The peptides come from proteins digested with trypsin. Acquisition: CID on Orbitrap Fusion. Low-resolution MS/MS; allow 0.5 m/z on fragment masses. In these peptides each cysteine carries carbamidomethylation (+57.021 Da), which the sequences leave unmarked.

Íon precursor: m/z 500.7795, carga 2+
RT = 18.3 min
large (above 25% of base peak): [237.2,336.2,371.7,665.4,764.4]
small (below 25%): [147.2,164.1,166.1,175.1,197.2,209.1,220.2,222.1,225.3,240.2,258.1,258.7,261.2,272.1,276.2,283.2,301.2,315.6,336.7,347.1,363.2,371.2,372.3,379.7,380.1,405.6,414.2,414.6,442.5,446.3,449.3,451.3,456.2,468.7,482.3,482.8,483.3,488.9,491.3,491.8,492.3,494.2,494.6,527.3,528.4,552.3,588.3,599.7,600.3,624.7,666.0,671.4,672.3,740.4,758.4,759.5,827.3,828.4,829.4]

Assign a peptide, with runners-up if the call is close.
VHVIYQNK
Confidence in the match: very high
Alternatives: none

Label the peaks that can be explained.
147.2 y1 +K, 261.2 y2 +N, 552.3 y4 +YQ, 665.4 y5 +I, 764.4 y6 +V, 451.3 y7++ +H, 237.2 b2 +VH, 336.2 b3 +V, 449.3 b4 +I, 740.4 b6 +YQ, 371.2 y3-H2O, 220.2 b2-NH3, 209.1 a2, 491.8 parent-H2O++

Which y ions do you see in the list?
y1, y2, y4, y5, y6 and y7.

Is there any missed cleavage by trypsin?
The peptide contains none.

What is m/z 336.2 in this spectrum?
At m/z 336.2 the ion is b3, which denotes the first 3 residues (VHV), charge 1+.

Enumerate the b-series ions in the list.
b2, b3, b4 and b6.